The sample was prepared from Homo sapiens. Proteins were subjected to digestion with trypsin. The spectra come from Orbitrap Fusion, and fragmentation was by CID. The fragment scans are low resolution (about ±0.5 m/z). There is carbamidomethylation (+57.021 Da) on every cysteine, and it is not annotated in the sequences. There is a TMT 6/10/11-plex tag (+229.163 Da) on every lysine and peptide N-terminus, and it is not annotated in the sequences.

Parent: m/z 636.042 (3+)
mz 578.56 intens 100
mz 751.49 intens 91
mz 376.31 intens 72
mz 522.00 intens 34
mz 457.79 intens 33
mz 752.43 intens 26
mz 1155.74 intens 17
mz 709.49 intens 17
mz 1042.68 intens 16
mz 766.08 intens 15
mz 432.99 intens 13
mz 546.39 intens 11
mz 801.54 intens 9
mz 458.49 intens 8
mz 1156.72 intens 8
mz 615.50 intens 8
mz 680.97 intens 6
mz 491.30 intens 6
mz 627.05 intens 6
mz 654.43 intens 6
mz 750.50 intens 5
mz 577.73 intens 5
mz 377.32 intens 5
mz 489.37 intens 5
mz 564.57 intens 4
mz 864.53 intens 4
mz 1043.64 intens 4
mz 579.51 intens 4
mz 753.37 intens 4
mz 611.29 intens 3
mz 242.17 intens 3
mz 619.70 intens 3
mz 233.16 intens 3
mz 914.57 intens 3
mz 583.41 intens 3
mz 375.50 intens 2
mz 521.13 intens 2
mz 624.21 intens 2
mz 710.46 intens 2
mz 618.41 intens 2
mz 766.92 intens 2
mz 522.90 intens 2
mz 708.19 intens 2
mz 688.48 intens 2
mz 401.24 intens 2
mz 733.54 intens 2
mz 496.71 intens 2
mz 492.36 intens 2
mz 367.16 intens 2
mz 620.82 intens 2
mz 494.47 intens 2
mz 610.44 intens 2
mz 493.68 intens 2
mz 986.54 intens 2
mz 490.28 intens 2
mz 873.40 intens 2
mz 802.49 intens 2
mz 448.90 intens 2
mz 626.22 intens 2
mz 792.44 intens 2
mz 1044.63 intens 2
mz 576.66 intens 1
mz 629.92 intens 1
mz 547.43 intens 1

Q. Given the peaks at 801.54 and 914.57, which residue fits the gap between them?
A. Measured gap 113.03 versus residue mass 113.08: a match to leucine or isoleucine (L/I).

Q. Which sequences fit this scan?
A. VMLDLLQIPYDK
Confidence: confident

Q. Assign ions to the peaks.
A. 376.31 -> y1 | 491.30 -> y2 | 654.43 -> y3 | 751.49 -> y4 | 864.53 -> y5 | 432.99 -> y5^2+ | 688.48 -> b4 | 801.54 -> b5 | 914.57 -> b6 | 457.79 -> b6^2+ | 1042.68 -> b7 | 522.00 -> b7^2+ | 1155.74 -> b8 | 578.56 -> b8^2+ | 627.05 -> b9^2+ | 766.08 -> b11^2+ | 377.32 -> y1 isotope | 492.36 -> y2 isotope | 752.43 -> y4 isotope | 802.49 -> b5 isotope | 1043.64 -> b7 isotope | 1156.72 -> b8 isotope

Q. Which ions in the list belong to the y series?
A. y1, y2, y3, y4 and y5.